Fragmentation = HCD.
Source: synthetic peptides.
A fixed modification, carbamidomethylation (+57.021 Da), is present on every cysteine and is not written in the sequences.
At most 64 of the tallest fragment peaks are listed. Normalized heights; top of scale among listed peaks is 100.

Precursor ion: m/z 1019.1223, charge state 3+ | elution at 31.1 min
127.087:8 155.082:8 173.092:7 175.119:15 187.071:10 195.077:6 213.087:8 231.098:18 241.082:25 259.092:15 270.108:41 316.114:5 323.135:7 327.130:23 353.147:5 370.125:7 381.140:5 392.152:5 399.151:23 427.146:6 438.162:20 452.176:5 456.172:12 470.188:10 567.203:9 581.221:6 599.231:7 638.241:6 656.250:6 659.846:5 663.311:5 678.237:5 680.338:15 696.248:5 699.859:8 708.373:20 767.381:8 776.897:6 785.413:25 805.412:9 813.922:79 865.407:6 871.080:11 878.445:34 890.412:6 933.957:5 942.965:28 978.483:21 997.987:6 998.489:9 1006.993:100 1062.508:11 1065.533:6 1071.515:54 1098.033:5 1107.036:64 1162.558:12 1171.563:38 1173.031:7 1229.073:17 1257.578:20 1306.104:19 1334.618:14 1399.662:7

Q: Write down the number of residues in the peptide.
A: 30 residues in total.

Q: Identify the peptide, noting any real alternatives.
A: EEEGPGDEAEGAEEGPGPPRANLSPSSSFR
Conf.: secure

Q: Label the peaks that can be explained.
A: {"1006.993": "y20²⁺", "813.922": "y16²⁺", "1107.036": "y22²⁺", "1071.515": "y21²⁺", "270.108": "internal PGD", "1171.563": "y23²⁺", "878.445": "y17²⁺", "942.965": "y18²⁺", "241.082": "b2-H2O", "785.413": "y15²⁺", "327.130": "internal GPGD", "399.151": "internal PGDE", "978.483": "y19²⁺", "708.373": "y13²⁺", "1257.578": "y25²⁺", "1306.104": "y26²⁺", "231.098": "a2", "1229.073": "y24²⁺", "175.119": "y1", "680.338": "y6", "259.092": "b2", "1334.618": "y27²⁺", "1162.558": "y23-H2O²⁺", "1062.508": "y21-H2O²⁺", "187.071": "internal EG", "470.188": "internal PGDEA", "998.489": "y20-NH3²⁺", "805.412": "y16-NH3²⁺", "127.087": "internal GP-CO", "155.082": "internal GP", "699.859": "y13-NH3²⁺", "599.231": "b6", "370.125": "b3-H2O", "1065.533": "y10", "581.221": "b6-H2O", "776.897": "y15-NH3²⁺", "427.146": "b4-H2O", "997.987": "y20-H2O²⁺", "659.846": "y12²⁺", "696.248": "b7-H2O", "933.957": "y18-H2O²⁺", "316.114": "internal EEG", "663.311": "y6-NH3", "1098.033": "y22-H2O²⁺"}

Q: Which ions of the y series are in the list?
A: y1, y6, y10, y12, y13, y15, y16, y17, y18, y19, y20, y21, y22, y23, y24, y25, y26 and y27.

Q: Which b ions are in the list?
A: b2 and b6.

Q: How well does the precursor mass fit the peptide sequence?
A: By calculation the m/z is 1019.1219, which means an error of +0.4 ppm.

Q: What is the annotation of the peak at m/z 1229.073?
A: m/z 1229.073 represents y24²⁺, namely the last 24 residues (DEAEGAEEGPGPPRANLSPSSSFR), charge 2+.